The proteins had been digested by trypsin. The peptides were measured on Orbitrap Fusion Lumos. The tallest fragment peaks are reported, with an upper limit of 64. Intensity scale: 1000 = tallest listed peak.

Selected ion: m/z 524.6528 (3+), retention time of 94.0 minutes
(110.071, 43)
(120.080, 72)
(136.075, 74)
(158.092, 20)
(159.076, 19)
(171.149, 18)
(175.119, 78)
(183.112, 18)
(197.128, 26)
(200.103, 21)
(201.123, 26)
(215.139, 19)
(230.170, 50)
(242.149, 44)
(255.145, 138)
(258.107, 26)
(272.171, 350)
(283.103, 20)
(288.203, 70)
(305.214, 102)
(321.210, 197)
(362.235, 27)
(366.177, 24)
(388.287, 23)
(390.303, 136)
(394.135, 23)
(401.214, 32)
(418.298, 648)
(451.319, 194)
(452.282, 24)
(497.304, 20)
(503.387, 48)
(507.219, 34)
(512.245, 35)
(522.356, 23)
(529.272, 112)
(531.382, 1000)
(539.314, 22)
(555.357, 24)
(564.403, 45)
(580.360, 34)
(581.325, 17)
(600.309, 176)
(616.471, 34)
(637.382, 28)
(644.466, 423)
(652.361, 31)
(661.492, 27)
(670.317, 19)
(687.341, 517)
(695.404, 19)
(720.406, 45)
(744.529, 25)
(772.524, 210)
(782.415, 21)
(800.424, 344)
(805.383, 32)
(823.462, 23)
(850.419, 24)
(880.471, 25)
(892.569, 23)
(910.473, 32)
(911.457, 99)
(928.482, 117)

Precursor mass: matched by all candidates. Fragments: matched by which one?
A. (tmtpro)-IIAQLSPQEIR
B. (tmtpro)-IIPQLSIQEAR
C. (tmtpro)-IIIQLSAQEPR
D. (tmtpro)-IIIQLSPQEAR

(tmtpro)-IIIQLSAQEPR, option C.

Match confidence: 99%
Annotated peaks: 158.092 = y1-NH3, 159.076 = int(SA), 175.119 = y1, 183.112 = int(LS-H2O), 200.103 = int(AQ), 201.123 = int(LS), 242.149 = int(IQ), 255.145 = y2-NH3, 258.107 = int(QE), 272.171 = y2, 305.214 = intact tag, 390.303 = a1, 401.214 = y3, 418.298 = b1, 503.387 = a2, 512.245 = y4-NH3, 529.272 = y4, 531.382 = b2, 600.309 = y5, 616.471 = a3, 644.466 = b3, 670.317 = y6-NH3, 687.341 = y6, 744.529 = a4, 772.524 = b4, 782.415 = y7-H2O, 800.424 = y7, 910.473 = y8-H2O, 911.457 = y8-NH3, 928.482 = y8